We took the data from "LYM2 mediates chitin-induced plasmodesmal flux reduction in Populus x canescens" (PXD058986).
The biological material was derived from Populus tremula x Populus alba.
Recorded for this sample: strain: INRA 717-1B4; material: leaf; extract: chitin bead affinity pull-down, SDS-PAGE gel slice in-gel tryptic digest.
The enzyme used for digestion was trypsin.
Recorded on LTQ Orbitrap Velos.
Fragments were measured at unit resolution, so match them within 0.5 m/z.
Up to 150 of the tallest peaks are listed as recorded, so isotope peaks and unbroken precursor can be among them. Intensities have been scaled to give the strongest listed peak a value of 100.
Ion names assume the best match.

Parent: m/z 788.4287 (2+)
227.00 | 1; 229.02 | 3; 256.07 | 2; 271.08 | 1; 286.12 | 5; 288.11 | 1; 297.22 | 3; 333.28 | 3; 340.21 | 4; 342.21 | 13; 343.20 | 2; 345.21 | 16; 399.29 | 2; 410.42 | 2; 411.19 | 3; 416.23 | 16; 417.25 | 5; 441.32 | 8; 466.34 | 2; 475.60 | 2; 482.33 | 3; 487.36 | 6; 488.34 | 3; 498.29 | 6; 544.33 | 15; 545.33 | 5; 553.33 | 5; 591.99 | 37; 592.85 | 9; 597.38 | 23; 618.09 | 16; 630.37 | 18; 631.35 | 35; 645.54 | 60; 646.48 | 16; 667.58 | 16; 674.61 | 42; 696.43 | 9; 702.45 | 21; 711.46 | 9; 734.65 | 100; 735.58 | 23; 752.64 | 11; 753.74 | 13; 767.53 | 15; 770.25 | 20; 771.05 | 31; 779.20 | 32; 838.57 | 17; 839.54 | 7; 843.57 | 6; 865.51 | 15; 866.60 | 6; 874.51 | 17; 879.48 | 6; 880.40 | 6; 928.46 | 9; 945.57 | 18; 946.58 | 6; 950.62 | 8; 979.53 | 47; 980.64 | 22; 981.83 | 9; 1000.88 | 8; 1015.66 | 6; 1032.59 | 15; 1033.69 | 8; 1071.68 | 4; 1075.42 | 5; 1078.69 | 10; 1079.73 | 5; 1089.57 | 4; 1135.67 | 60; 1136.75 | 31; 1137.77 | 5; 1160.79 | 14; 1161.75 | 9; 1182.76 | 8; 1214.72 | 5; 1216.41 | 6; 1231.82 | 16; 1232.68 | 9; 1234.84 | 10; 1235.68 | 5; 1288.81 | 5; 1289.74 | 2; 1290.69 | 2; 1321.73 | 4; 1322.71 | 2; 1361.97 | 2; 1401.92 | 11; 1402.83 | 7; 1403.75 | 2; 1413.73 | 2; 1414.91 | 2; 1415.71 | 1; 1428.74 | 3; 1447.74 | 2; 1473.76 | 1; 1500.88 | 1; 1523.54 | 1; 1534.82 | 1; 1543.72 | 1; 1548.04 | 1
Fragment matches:
229.02 b2
342.21 b3
345.21 y3
416.23 y4
417.25 y4 isotope
441.32 b4
487.36 y5
498.29 b5
544.33 y6
545.33 y6 isotope
597.38 b6
618.09 y13^2
631.35 y7
674.61 y14^2
702.45 y8
711.46 b7
779.20 p-H2O^2
865.51 y9
866.60 y9 isotope
874.51 b8
928.46 b9-NH3
945.57 b9
946.58 b9 isotope
979.53 y10
980.64 y10 isotope
1015.66 b10-NH3
1032.59 b10
1033.69 b10 isotope
1071.68 b11-H2O
1078.69 y11
1079.73 y11 isotope
1089.57 b11
1135.67 y12
1136.75 y12 isotope
1214.72 b13-NH3
1234.84 y13
1235.68 y13 isotope
1288.81 b14
1289.74 b14 isotope
1401.92 b15
1402.83 b15 isotope
Proposed sequence: DILVGVNYASGAAGIR
Estimated confidence: 0.99
Other possibilities: none
Modifications: none
Formula: C69H114N20O22
Cleavages seen: 14 of 15
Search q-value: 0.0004
Order not fixed by the main ion series: D1-I2